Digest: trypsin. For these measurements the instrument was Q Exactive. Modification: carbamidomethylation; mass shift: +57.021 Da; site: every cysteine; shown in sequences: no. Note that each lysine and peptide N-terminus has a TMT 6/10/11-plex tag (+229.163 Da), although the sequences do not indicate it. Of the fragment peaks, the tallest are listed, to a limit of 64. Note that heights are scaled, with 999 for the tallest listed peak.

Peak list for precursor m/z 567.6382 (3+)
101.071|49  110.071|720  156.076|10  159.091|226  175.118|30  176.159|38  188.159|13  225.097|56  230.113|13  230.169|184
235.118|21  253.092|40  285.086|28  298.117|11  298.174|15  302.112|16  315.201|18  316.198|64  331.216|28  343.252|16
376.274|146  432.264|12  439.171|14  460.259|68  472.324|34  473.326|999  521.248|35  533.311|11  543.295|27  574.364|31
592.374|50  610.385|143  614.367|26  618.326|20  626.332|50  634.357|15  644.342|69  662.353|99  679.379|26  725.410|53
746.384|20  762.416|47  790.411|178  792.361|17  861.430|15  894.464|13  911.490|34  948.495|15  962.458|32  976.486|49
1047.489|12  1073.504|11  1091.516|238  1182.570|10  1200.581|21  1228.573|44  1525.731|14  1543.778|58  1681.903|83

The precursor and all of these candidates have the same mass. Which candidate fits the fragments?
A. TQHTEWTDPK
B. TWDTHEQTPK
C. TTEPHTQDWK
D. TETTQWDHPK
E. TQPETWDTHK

Which one? D, TETTQWDHPK.

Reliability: firm
Interpreted peaks: 101.07: imm. Q; 110.07: imm. H; 159.09: imm. W; 225.10: internal DH-CO; 230.11: internal TQ; 230.17: intact tag; 235.12: internal HP; 253.09: internal DH; 302.11: internal WD; 331.22: b1; 376.27: y1; 432.26: a2; 439.17: internal WDH; 460.26: b2; 473.33: y2; 533.31: a3; 543.30: b3-H2O; 592.37: y3-H2O; 610.39: y3; 634.36: a4; 644.34: b4-H2O; 662.35: b4; 725.41: y4; 762.42: a5; 790.41: b5; 894.46: y5-NH3; 911.49: y5; 948.50: a6; 976.49: b6; 1073.50: b7-H2O; 1091.52: b7; 1200.58: a8; 1228.57: b8